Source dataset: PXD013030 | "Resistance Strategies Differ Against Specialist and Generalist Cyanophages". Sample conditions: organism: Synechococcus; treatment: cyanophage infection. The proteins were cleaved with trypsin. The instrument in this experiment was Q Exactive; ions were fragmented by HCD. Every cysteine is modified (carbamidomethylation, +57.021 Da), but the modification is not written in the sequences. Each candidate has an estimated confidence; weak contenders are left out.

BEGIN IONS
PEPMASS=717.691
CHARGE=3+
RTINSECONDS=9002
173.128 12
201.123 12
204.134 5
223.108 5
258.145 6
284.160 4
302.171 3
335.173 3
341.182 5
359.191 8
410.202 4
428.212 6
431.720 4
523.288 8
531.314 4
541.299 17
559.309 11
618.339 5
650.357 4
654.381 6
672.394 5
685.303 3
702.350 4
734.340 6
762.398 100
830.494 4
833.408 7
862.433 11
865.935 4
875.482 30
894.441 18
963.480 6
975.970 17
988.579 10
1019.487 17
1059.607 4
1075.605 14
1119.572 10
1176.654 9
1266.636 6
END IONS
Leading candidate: ISYGGAQAHFGVTPDLTTMGK (99%)
Modifications: none; Elemental formula: C95H147N25O30S; Monoisotopic mass: 2150.0466 Da; Bond coverage: 12 of 20; Residues whose order the peaks leave open: G5-A8, G11-V12, P14-D15, L16-T18, G20-K21
Peak annotations: 173.128 = a2 | 201.123 = b2 | 204.134 = y2 | 335.173 = y3 | 431.720 = y8++ | 650.357 = y6 | 702.350 = y13++ | 862.433 = y8 | 865.935 = y17++ | 894.441 = y18++ | 963.480 = y9 | 975.970 = y19++ | 1019.487 = y20++ | 1119.572 = y11 | 1266.636 = y12
Likely interfering peptide: SGLTSLIPTTTGSAK, charge 2, m/z 717.40; its peaks: 258.145 = b3 | 359.191 = b4 | 559.309 = b6 | 672.394 = b7 | 762.398 = y8 | 875.482 = y9